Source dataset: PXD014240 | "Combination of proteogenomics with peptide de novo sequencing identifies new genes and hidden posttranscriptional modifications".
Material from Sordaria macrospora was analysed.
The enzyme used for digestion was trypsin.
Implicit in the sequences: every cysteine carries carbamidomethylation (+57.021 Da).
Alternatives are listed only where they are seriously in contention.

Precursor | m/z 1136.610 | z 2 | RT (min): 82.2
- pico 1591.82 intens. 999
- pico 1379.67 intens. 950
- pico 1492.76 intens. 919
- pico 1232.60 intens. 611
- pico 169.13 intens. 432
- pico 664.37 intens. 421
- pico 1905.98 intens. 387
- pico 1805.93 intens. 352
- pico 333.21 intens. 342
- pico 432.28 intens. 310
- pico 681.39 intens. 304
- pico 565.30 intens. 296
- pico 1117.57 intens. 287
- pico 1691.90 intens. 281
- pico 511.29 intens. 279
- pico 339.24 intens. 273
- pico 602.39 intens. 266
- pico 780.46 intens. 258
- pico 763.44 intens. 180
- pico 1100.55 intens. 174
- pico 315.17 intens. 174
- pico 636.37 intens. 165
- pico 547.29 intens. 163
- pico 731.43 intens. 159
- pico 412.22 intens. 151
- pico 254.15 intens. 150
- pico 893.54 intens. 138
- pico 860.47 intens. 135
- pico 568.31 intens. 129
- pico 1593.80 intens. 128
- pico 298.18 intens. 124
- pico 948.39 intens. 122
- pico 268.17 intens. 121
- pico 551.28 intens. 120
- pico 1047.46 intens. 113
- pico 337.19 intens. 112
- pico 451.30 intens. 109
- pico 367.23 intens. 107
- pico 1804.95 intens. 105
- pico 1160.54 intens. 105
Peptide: LGPVTNVVLFDQEEEGIVSVK [high, 99%]
Calculated mass: 2271.1998 Da
Explained intensity: 79%
Protein: RRM domain-containing protein (SMACR_05729, A0A8S8ZG48)
Location: 365-385
Taxon: Sordaria macrospora
Peak assignments: internal GPV at 254.15, b3+ at 268.17, internal PVT at 298.18, internal VTN at 315.17, y3+ at 333.21, a4+ at 339.24, b4+ at 367.23, internal PVTN at 412.22, y4+ at 432.28, internal PVTNV at 511.29, b6-NH3+ at 565.30, y6+ at 602.39, b7-NH3+ at 664.37, b7+ at 681.39, y7+ at 731.43, b8-NH3+ at 763.44, b8+ at 780.46, y8+ at 860.47, b9+ at 893.54, y10-NH3+ at 1100.55, y10+ at 1117.57, y11+ at 1232.60, y12+ at 1379.67, y13+ at 1492.76, y14+ at 1591.82, y16+ at 1804.95, y17+ at 1905.98